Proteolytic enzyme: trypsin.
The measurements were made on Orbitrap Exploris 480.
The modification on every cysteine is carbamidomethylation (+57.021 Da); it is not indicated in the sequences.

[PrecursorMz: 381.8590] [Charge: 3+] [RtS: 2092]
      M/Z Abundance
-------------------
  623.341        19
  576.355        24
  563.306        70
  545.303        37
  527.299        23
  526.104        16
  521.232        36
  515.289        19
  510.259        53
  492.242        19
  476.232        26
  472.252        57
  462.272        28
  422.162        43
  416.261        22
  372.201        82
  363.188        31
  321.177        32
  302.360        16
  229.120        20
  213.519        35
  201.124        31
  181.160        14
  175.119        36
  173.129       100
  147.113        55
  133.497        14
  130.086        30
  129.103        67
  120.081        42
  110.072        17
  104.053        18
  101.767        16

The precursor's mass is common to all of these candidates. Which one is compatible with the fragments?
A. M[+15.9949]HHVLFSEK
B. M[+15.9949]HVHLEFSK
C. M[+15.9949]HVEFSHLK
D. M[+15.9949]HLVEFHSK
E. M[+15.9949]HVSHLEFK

A. Matching the b and y ions to the spectrum gives 6 for A, 4 for B, 1 for C, 1 for D and 1 for E.

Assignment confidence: confident
What each peak is:
* 129.103 = y1-H2O
* 147.113 = y1
* 510.259 = y4
* 422.162 = b3
* 120.081 = imm F
* 521.232 = b4
* 363.188 = y3
* 130.086 = y1-NH3
* 623.341 = y5
* 492.242 = y4-H2O
* 104.053 = imm M
* 110.072 = imm H